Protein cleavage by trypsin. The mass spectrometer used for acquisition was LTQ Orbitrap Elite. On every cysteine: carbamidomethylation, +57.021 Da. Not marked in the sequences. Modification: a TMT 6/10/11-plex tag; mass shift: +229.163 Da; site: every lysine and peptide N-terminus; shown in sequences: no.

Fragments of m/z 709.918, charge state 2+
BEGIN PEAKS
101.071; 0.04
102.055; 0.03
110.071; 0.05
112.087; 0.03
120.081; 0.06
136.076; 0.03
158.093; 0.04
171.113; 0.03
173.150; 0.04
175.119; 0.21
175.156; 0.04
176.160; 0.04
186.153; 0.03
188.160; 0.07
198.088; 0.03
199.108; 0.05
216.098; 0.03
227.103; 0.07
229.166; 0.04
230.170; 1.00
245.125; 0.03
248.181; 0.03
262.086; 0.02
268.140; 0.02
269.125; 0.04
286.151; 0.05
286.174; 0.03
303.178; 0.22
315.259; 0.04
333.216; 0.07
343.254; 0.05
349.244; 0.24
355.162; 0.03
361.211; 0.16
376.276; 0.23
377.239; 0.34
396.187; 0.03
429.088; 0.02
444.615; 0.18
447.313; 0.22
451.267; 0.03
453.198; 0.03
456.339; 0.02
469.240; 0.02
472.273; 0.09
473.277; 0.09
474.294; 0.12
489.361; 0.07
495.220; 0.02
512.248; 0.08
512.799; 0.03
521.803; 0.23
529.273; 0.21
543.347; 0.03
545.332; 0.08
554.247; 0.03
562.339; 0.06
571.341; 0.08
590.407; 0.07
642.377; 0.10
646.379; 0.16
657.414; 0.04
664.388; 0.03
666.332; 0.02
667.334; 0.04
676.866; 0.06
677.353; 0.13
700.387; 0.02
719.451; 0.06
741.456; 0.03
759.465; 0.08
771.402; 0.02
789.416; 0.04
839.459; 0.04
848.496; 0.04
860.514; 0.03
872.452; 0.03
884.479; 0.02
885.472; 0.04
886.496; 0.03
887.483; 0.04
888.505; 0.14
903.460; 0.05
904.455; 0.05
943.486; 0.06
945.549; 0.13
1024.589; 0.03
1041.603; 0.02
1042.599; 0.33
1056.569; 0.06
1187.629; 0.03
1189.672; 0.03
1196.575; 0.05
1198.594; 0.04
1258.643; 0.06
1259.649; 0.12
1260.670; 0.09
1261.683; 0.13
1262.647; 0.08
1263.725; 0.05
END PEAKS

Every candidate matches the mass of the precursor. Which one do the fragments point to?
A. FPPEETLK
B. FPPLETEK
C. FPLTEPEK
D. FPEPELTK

Candidate A. Count of matched b and y ions: 13 for A, 9 for B, 7 for C and 10 for D.

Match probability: 0.99
Matched peaks: [(230.170, "tag ion"), (377.239, "b1"), (1042.599, "y7"), (349.244, "a1"), (376.276, "y1"), (521.803, "y7 2+"), (945.549, "y6"), (474.294, "b2"), (473.277, "y6 2+"), (571.341, "b3"), (590.407, "y3"), (489.361, "y2"), (120.081, "F immonium"), (719.451, "y4"), (848.496, "y5"), (667.334, "int PPEETL"), (1024.589, "y7-H2O"), (102.055, "E immonium"), (453.198, "int PPEE"), (512.799, "y7-H2O 2+"), (554.247, "int PPEET"), (543.347, "a3"), (700.387, "b4")]